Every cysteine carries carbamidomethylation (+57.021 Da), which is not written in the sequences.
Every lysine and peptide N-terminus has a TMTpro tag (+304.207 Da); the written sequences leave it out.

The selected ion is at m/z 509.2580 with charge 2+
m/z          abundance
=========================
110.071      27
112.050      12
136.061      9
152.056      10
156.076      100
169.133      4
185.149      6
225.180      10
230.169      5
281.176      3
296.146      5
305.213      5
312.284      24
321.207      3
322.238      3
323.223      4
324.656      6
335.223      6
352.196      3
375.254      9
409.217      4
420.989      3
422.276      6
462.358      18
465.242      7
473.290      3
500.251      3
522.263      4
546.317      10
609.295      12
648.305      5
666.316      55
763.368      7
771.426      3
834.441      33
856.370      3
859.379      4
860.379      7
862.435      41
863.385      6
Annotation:
mz,ion
156.076,y1+ +H
352.196,y3+ +PV
409.217,y4+ +G
465.242,b1+ +C
522.263,b2+ +G
609.295,b3+ +S
666.316,b4+ +G
763.368,b5+ +P
862.435,b6+ +V
648.305,b4-H2O+
834.441,a6+
500.251,p-H2O++
110.071,imm(H)
305.213,cleaved tag
Proposed peptides:
1. CGSGPVH (almost certain)
Modified residues: only the fixed ones; Elemental formula: C36[13C]7H69N11[15N]2O13S; Theoretical neutral mass: 1016.5034 Da; Cleavage: one end was not made by the enzyme; Order taken from the database: none

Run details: Experimental condition: fraction: 1. Proteolysis: trypsin. The spectra were recorded with HCD fragmentation.